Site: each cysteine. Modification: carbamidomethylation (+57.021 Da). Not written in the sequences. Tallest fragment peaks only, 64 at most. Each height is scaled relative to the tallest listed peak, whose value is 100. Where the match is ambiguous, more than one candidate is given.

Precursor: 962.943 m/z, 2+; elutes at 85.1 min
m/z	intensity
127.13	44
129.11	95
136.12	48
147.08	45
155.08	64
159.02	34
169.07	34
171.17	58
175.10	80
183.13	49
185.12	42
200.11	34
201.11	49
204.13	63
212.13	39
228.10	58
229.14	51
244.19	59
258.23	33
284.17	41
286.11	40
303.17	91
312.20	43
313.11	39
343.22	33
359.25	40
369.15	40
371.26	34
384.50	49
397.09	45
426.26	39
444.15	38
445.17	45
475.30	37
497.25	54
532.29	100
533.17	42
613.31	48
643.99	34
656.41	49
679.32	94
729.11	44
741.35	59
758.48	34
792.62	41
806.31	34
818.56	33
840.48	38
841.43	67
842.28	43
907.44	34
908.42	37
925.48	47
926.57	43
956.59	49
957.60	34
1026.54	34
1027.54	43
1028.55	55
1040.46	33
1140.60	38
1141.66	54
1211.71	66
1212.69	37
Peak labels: 147.08 [y1 +K] | 204.13 [y2 +G] | 303.17 [y3 +V] | 475.30 [y5 +GD] | 532.29 [y6 +G] | 679.32 [y7 +F] | 907.44 [y9 +DL] | 155.08 [b2 +GP] | 286.11 [b3 +M] | 343.22 [b4 +G] | 444.15 [b5 +T] | 129.11 [y1-H2O] | 497.25 [b6-H2O] | 127.13 [a2] | 741.35 [y14 2+ or b8-NH3] | 533.17 [y6 isotope]
Potential peptides:
  GPMGTAQDM[Oxidation]LDLFGGDVGK (99%)
Calculated mass: 1923.8706 Da
Backbone bonds with an ion: 11 of 18
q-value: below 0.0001
Species: Mycolicibacterium smegmatis
Measured neutral mass: 1923.871 Da
Residues whose order the peaks leave open: G1-P2, A6-L10, D11-L12, G15-D16

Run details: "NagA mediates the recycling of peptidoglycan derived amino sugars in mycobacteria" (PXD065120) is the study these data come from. Organism(s): Mycolicibacterium smegmatis. Recorded for this sample: material: whole cells; medium: Middlebrook 7H9; time: mid-exponential phase (OD600 0.8); genotype: wild type. Digestion protease: trypsin. Which instrument? Orbitrap Fusion. Fragment masses are of low resolution, good to about 0.5 m/z.